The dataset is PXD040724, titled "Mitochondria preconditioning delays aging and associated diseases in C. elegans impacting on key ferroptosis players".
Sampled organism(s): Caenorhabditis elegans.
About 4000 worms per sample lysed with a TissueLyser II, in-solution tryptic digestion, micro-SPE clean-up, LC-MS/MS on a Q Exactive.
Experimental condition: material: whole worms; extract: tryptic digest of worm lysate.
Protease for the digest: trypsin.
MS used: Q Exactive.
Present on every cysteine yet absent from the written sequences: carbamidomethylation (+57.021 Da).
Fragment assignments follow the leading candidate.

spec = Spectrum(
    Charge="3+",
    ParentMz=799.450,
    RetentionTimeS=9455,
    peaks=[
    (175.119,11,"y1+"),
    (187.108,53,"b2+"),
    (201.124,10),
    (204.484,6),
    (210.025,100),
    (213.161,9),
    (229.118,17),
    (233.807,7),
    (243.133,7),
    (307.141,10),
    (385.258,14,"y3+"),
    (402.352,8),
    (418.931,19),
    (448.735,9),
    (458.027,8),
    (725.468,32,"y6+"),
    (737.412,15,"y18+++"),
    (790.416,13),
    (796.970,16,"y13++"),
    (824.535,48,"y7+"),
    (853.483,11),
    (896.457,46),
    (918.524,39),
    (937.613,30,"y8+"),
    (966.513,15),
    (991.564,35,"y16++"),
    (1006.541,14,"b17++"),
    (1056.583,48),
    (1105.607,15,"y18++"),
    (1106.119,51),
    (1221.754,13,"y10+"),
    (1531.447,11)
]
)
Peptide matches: {"SVVEFLENKEFHLVINLPIR": "90%"}
Mods: none
Elemental formula: C112H178N28O30
Explained intensity: 40%
Order not shown by the fragments: S1-V2, V3-E4, F5-E7, N8-E10, F11-H12, I15-L17, P18-I19